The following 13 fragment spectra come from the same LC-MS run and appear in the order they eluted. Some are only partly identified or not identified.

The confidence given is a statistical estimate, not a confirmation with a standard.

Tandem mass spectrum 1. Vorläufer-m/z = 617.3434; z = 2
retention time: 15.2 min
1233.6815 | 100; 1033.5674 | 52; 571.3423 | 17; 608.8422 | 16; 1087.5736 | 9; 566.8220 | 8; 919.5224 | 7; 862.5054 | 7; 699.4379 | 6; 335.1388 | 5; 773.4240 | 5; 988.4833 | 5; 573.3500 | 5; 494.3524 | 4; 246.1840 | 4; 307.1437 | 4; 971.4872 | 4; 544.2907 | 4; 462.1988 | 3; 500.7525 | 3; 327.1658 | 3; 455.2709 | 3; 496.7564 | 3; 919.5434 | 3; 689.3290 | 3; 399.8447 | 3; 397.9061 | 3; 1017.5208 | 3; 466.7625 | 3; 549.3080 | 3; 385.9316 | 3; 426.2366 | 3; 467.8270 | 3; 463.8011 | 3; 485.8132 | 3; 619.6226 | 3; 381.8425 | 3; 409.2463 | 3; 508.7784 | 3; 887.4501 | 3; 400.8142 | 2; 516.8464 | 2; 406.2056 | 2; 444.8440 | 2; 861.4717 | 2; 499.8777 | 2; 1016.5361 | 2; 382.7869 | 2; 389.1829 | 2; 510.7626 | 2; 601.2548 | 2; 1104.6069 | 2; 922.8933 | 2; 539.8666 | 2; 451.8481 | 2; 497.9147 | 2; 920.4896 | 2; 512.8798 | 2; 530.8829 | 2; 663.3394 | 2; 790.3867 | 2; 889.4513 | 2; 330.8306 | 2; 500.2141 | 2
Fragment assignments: 246.18 = y2; 571.34 = y5; 699.44 = y6; 862.51 = y7; 919.52 = y8; 1033.57 = y9; 566.82 = y10^2; 663.34 = b6; 889.45 = b8; 1087.57 = b10; 544.29 = b10^2; 1016.54 = y9-17; 508.78 = y9-17^2; 971.49 = b9-17; 1233.68 = precursor
Possible sequences:
#1 TVNGYKPEVVK: 0.99
Elemental formula: C56H92N14O17; Precursor mass error: -3.4 ppm; Bond coverage: 9 of 10; Neutral mass: 1232.672 Da

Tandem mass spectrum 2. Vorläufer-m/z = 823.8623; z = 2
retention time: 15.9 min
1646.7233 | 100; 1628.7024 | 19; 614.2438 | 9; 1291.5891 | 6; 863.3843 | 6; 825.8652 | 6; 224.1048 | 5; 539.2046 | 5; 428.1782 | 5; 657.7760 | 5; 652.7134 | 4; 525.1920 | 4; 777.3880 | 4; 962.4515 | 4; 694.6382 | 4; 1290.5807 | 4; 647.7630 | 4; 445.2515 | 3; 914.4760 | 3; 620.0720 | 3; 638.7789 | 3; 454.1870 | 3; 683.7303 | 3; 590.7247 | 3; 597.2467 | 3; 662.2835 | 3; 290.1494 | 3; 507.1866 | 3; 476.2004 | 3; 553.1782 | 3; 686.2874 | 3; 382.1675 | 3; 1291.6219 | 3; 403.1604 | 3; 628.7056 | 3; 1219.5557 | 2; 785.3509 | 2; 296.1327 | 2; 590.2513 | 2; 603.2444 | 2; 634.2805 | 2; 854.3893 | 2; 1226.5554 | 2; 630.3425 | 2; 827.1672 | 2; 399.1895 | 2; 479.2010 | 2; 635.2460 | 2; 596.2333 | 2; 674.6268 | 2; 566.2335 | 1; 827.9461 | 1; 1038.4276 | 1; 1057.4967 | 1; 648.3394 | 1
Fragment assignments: 290.15 = y2; 476.20 = y4; 590.25 = y5; 863.38 = y8; 962.45 = y9; 1219.56 = y12; 1290.58 = y13; 428.18 = b5; 614.24 = b7; 1057.50 = b12; 525.19 = b6-18; 596.23 = b7-18; 1646.72 = precursor
Possible sequences:
#1 GPDSADAAVTTANADDR: 0.99
Elemental formula: C64H103N21O30; Precursor mass error: -4.8 ppm; Bond coverage: 8 of 16; Neutral mass: 1645.710 Da

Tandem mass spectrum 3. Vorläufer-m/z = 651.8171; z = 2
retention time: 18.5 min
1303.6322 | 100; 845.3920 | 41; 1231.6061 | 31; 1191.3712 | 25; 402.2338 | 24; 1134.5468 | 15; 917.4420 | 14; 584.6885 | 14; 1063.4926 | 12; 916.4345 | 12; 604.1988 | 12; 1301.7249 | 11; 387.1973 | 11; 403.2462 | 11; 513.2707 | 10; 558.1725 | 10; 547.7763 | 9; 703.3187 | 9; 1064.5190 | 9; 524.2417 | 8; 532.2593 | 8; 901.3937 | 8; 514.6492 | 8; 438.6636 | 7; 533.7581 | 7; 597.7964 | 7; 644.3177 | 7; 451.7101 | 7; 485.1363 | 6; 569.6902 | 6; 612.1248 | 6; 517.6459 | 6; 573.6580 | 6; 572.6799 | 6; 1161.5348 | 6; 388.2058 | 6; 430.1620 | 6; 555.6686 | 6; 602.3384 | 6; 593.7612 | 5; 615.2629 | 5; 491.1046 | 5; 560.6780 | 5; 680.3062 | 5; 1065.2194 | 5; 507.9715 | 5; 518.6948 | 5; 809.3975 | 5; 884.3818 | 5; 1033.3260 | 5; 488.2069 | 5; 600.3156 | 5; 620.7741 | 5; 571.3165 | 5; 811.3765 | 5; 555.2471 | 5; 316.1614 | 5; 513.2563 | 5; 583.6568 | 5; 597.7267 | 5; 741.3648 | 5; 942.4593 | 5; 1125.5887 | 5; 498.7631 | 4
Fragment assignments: 402.23 = y4; 845.39 = y8; 916.43 = y9; 1063.49 = y10; 532.26 = y10^2; 1134.55 = y11; 1231.61 = y12; 387.20 = b4; 901.39 = b9; 513.27 = y5-17; 555.25 = b6-18; 884.38 = b9-17; 917.44 = y9 iso1
Possible sequences:
#1 APAFADEAQPSAK: 0.99
Elemental formula: C57H87N15O20; Precursor mass error: -4.2 ppm; Bond coverage: 6 of 12; Neutral mass: 1301.620 Da

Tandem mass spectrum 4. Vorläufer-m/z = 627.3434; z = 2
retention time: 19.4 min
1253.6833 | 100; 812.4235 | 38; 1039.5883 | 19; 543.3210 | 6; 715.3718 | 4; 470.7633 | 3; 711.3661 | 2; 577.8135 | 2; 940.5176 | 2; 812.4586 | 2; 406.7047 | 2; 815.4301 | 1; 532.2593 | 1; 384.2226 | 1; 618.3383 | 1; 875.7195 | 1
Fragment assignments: 543.32 = y5; 715.37 = y7; 812.42 = y8; 940.52 = y9; 470.76 = y9^2; 1039.59 = y10; 577.81 = y11^2; 711.37 = b7; 618.34 = precursor-18^2; 1253.68 = precursor
Possible sequences:
#1 VDVKPGN(+0.98)ASPLR: 0.98
Elemental formula: C54H92N16O18; Precursor mass error: -4.2 ppm; Bond coverage: 6 of 11; Neutral mass: 1252.672 Da

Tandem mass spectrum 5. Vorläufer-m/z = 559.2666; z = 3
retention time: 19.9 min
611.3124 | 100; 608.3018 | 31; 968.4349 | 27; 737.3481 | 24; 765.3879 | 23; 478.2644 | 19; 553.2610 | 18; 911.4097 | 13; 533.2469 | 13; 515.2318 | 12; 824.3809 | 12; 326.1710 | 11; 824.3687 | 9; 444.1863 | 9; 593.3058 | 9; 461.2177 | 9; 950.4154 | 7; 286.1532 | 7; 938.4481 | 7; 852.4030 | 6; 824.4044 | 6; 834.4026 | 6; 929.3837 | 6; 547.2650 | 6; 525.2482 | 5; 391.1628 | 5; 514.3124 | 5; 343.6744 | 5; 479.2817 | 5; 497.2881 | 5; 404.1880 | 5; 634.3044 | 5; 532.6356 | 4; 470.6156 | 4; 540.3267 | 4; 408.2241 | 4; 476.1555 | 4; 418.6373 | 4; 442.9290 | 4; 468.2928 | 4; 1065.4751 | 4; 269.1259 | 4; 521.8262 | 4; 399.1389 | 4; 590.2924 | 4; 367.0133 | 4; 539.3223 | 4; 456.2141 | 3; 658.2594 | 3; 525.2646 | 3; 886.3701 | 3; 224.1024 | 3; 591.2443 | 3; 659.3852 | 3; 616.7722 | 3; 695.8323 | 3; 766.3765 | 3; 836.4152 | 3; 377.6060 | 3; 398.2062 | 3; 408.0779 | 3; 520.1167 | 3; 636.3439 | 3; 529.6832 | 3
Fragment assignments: 408.22 = y3; 608.30 = y5; 737.35 = y6; 824.38 = y7; 911.41 = y8; 456.21 = y8^2; 968.43 = y9; 1065.48 = y10; 533.25 = y10^2; 695.83 = y13^2; 286.15 = b2; 611.31 = b5; 765.39 = b7; 590.29 = y5-18; 950.42 = y9-18; 269.13 = b2-17; 593.31 = b5-18; 834.40 = b8-18; 461.22 = b9-18^2; 553.26 = precursor-18^3; 326.17 = PID internal; 391.16 = EAW(+3.99) internal
Possible sequences:
#1 ERPIDPGSSEEAW(+3.99)AK: 0.85
Elemental formula: C71H110N20O27; Precursor mass error: -4.1 ppm; Bond coverage: 8 of 14; Neutral mass: 1674.778 Da

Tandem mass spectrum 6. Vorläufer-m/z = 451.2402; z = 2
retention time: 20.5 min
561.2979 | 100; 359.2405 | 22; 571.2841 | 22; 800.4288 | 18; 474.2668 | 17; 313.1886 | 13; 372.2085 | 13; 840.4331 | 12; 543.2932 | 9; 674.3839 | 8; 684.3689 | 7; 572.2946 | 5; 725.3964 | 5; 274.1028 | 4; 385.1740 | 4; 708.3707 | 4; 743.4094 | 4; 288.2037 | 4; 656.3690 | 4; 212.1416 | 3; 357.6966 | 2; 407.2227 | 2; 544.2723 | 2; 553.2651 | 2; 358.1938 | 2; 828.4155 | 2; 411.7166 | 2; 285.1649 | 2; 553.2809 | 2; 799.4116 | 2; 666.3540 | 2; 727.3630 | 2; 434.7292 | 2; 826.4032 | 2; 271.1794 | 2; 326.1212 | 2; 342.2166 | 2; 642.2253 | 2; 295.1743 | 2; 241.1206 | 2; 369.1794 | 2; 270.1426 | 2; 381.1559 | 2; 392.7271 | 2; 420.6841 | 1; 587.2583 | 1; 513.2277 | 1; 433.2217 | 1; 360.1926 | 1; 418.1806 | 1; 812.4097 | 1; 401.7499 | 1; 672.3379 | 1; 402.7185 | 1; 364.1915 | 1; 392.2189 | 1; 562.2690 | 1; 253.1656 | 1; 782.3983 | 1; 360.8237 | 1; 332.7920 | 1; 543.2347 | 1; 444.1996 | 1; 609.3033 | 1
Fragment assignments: 288.20 = y2; 359.24 = y3; 474.27 = y4; 561.30 = y5; 674.38 = y6; 743.41 = y7; 372.21 = y7^2; 800.43 = y8; 543.23 = b6; 727.36 = b8; 271.18 = y2-17; 342.22 = y3-17; 543.29 = y5-18; 544.27 = y5-17; 656.37 = y6-18; 725.40 = y7-18; 270.14 = S(-18.01)IS internal; 274.10 = SDA internal; 385.17 = S(-18.01)ISD internal
Possible sequences:
#1 TGS(-18.01)ISDALR: 0.90
Elemental formula: C37H64N12O14; Precursor mass error: -0.7 ppm; Bond coverage: 8 of 8; Neutral mass: 900.466 Da

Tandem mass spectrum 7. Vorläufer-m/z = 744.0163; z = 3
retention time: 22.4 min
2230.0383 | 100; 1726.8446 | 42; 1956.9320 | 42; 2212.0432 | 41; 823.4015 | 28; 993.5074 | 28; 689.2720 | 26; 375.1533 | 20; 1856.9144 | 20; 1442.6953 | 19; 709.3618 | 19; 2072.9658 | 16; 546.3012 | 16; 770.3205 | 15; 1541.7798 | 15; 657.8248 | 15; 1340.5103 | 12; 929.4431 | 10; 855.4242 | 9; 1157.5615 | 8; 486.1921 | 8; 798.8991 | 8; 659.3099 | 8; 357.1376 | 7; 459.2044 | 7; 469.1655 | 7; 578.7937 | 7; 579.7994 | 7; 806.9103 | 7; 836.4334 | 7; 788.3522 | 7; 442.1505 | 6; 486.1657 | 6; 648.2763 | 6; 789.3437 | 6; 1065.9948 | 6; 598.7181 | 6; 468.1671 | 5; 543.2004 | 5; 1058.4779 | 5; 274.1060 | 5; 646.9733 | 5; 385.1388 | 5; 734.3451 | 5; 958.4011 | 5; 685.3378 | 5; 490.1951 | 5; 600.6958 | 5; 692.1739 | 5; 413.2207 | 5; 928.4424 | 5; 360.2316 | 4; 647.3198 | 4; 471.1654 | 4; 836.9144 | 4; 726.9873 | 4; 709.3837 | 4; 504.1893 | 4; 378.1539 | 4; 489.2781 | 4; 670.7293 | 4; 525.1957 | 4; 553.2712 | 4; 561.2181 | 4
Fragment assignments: 360.23 = y2; 489.28 = y3; 546.30 = y4; 709.36 = y5; 823.40 = y6; 993.51 = y8; 578.79 = y9^2; 657.82 = y11^2; 1442.70 = y12; 1541.78 = y13; 806.91 = y14^2; 1726.84 = y16; 928.44 = y17^2; 1956.93 = y18; 274.11 = b3; 375.15 = b4; 504.19 = b5; 561.22 = b6; 689.27 = b8; 788.35 = b9; 855.42 = y16-17^2; 357.14 = b4-18; 486.19 = b5-18; 543.20 = b6-18; 770.32 = b9-18; 2230.04 = precursor
Possible sequences:
#1 TGDTEGGAVQGTYGLNYGEK(+57.02)R: 0.75
Neutral mass: 2229.027 Da

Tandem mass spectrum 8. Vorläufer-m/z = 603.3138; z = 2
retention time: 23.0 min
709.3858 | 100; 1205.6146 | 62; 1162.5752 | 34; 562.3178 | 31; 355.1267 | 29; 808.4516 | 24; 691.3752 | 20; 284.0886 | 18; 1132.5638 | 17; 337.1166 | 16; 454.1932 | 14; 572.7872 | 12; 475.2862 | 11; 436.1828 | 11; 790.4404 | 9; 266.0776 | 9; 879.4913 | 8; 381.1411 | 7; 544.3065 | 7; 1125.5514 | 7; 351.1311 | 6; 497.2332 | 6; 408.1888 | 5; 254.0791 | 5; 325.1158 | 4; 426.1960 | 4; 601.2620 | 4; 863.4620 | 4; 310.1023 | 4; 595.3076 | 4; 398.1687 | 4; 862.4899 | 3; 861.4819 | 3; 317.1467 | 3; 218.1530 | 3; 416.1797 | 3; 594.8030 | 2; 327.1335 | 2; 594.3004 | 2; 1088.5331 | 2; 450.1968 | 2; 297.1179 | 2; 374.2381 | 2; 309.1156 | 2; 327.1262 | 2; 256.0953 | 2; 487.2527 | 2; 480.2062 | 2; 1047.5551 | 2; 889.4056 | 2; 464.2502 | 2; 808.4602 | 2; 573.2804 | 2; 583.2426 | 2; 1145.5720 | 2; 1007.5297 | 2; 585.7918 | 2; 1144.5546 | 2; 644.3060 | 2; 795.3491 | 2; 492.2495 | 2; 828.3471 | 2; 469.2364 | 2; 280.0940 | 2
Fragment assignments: 218.15 = y2; 374.24 = y4; 475.29 = y5; 562.32 = y6; 709.39 = y7; 808.46 = y8; 879.49 = y9; 327.13 = b4; 398.17 = b5; 497.23 = b6; 644.31 = b7; 889.41 = b10; 544.31 = y6-18; 691.38 = y7-18; 790.44 = y8-18; 861.48 = y9-18; 1047.56 = y11-18; 309.12 = b4-18; 469.24 = a6; 594.30 = precursor-18^2; 594.80 = precursor-17^2; 1205.61 = precursor
Possible sequences:
#1 AS(-18.01)GEAVFSTGVAK: 0.50
#2 ASGE(-18.01)AVFSTGVAK: 0.40
Same sequence; the site is what is uncertain.
Neutral mass: 1204.613 Da

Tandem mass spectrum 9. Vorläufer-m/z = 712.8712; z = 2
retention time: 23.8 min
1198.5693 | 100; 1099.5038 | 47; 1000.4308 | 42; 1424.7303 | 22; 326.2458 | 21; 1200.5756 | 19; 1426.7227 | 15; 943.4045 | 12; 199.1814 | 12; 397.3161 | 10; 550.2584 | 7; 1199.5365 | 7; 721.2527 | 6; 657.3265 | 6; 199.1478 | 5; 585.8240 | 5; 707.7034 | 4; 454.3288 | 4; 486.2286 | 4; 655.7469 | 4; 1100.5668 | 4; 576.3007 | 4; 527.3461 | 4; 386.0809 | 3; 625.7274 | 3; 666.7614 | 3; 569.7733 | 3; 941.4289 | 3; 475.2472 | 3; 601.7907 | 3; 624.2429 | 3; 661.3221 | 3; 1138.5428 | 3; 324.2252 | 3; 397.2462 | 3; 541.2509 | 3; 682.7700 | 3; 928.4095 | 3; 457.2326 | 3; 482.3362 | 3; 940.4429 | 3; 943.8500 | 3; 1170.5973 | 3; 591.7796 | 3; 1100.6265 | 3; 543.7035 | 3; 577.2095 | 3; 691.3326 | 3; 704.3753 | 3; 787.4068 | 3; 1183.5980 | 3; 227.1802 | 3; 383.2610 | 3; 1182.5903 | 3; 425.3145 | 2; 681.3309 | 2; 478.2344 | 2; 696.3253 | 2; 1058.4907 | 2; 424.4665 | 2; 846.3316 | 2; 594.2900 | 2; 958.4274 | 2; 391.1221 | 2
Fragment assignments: none
Possible sequences: unassigned
Neutral mass: 1423.728 Da

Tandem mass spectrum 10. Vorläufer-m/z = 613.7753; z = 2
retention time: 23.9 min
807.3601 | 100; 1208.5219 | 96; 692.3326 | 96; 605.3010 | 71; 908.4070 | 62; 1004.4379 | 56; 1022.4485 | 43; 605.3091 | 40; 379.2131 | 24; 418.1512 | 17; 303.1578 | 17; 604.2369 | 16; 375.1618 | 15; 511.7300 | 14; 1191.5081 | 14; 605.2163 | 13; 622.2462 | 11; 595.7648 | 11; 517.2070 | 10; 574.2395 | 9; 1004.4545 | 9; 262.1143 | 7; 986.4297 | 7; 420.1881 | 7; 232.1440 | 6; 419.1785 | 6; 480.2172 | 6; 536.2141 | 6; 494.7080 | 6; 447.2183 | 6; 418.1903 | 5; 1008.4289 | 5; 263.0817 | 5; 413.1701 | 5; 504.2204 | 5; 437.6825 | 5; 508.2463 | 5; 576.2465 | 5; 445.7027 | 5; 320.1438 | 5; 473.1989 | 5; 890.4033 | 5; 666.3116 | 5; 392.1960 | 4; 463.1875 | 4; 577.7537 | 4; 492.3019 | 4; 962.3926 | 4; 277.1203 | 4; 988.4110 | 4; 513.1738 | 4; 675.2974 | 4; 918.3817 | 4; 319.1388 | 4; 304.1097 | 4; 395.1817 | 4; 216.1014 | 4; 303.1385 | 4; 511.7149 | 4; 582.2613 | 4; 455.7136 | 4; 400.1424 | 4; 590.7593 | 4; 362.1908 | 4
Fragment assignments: 232.14 = y2; 379.21 = y3; 508.25 = y4; 605.30 = y5; 303.16 = y5^2; 692.33 = y6; 807.36 = y7; 908.41 = y8; 1022.45 = y9; 511.73 = y9^2; 319.14 = b3; 420.19 = b4; 622.25 = b6; 675.30 = y6-17; 395.18 = y7-18^2; 890.40 = y8-18; 445.70 = y8-18^2; 1004.44 = y9-18; 517.21 = b5-18; 604.24 = b6-18; 605.22 = b6-17
Possible sequences:
#1 GFNTDSPEFGR: 0.99
Elemental formula: C53H75N15O19; Precursor mass error: -0.3 ppm; Bond coverage: 8 of 10; Neutral mass: 1225.536 Da

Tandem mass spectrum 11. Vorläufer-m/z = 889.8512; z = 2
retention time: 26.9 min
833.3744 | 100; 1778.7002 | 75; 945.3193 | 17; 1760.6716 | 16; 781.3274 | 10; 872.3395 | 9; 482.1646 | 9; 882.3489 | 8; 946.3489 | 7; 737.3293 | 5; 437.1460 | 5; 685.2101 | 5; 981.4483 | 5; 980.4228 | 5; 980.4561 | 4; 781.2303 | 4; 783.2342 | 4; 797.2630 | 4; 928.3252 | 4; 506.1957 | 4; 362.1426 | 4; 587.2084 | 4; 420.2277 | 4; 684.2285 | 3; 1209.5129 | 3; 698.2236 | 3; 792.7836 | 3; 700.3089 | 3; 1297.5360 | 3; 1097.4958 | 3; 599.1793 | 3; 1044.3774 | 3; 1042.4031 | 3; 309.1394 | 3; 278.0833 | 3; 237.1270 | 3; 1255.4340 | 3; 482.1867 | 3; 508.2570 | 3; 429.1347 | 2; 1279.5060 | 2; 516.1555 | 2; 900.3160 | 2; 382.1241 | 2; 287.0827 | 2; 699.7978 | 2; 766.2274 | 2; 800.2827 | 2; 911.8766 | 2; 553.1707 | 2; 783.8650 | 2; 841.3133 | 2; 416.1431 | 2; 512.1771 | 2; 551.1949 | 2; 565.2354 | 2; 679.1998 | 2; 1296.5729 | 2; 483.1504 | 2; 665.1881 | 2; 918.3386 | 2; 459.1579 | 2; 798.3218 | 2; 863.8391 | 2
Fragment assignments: 420.23 = y3; 833.37 = y7; 980.46 = y8; 1297.54 = y11; 699.80 = y12^2; 781.33 = y13^2; 482.16 = b4; 684.23 = b6; 551.19 = b5-18; 928.33 = b8-18; 1255.43 = b11-17; 1778.70 = precursor; 512.18 = C(+57.02)YTS internal
Possible sequences:
#1 GC(+57.02)YTSDN(+0.98)FPNDSLC(+57.02)K: 0.95
Elemental formula: C73H107N19O29S2; Precursor mass error: -2.5 ppm; Bond coverage: 7 of 14; Neutral mass: 1777.688 Da

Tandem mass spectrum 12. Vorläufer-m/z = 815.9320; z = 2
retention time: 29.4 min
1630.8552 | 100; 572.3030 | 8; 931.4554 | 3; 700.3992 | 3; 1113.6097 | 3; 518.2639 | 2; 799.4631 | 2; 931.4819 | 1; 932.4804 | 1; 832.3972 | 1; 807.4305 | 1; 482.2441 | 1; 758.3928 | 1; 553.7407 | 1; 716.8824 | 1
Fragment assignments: 572.30 = y6; 700.40 = y7; 799.46 = y8; 1113.61 = y10; 716.88 = y13^2; 518.26 = b5; 832.40 = b7; 931.46 = b8; 758.39 = y14-18^2; 807.43 = precursor-17^2; 1630.86 = precursor
Possible sequences:
#1 PTTFAWQVKPGAEAK: 0.90
Elemental formula: C76H115N19O21; Precursor mass error: -1.3 ppm; Bond coverage: 5 of 14; Neutral mass: 1629.849 Da

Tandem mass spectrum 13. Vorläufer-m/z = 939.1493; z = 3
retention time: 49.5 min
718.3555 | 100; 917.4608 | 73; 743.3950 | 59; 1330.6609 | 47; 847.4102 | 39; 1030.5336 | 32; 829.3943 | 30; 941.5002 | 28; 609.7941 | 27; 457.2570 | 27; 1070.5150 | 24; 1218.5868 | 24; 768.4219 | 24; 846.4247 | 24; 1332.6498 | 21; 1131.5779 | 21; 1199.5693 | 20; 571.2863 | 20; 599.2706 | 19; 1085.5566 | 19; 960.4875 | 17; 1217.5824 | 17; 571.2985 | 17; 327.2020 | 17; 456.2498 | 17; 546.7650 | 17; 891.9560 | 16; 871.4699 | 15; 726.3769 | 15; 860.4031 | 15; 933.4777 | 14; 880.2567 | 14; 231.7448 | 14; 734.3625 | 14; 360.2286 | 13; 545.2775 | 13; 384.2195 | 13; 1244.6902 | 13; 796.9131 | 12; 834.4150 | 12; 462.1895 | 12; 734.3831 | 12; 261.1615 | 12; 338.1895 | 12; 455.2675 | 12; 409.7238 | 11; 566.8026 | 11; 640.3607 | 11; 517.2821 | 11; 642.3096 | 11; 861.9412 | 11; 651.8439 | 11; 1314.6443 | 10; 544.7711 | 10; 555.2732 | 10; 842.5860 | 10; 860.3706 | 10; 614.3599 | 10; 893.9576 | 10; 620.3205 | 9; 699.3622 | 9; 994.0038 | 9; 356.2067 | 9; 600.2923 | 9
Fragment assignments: 457.26 = y4; 571.30 = y5; 718.36 = y6; 917.46 = y8; 1030.53 = y9; 1131.58 = y10; 1244.69 = y11; 743.40 = y14^2; 261.16 = b2; 360.23 = b3; 846.42 = b8; 960.49 = b9; 1217.58 = b11; 1330.66 = b12; 734.38 = y14-18^2; 829.39 = b8-17; 1070.52 = b10-18; 1199.57 = b11-18; 933.48 = precursor-17^3; 1218.59 = b11 iso1
Possible sequences:
#1 FIVN(+0.98)GSNINQEIPGSLTLAQFNANPR: 0.60
#2 FIVNGSNIN(+0.98)QEIPGSLTLAQFNANPR: 0.15
#3 FIVNGSN(+0.98)INQEIPGSLTLAQFNANPR: 0.15
Same sequence; the site is what is uncertain.
Neutral mass: 2814.426 Da

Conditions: Derived from Caulobacter vibrioides NA1000. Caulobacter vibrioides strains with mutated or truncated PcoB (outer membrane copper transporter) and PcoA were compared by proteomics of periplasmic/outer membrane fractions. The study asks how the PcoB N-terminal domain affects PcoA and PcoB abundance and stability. Experimental condition: strain: NA1000; medium: PYE. Digestion enzyme: trypsin. Mass spectrometer used: timsTOF Pro.